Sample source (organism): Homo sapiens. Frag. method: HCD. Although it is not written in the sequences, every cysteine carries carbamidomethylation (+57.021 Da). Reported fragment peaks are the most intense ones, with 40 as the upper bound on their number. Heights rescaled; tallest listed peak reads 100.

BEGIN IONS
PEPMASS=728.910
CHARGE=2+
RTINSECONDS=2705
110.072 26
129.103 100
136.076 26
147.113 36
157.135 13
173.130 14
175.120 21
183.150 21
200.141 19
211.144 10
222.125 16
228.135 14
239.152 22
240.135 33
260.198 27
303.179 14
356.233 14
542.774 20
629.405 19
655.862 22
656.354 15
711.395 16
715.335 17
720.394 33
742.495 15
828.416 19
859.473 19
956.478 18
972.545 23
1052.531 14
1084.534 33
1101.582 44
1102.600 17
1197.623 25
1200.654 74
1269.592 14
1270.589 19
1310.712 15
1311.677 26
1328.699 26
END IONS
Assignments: {"y1-H2O": 129.103, "y1": 147.113, "internal QV-CO": 200.141, "internal QV": 228.135, "b2-H2O": 239.152, "b2-NH3": 240.135, "y2": 260.198, "b3": 356.233, "b9(2+)": 542.774, "y5": 629.405, "b11(2+)": 655.862, "y11-NH3(2+)": 656.354, "b6": 715.335, "precursor-NH3(2+)": 720.394, "y6": 742.495, "b7": 828.416, "b8": 956.478, "y8": 972.545, "b9": 1084.534, "y9": 1101.582, "b10": 1197.623, "y10": 1200.654, "b11": 1310.712, "y11-NH3": 1311.677, "y11": 1328.699}
Sequence: KQVEDDIQQLLK
Confidence: very high, 99%
Mods: none
Formula: C63H109N17O22
Calculated mass: 1455.7933 Da
Explained intensity: 73%
Bond coverage: 10 of 11
Organism: Homo sapiens
Neutral mass: 1455.805 Da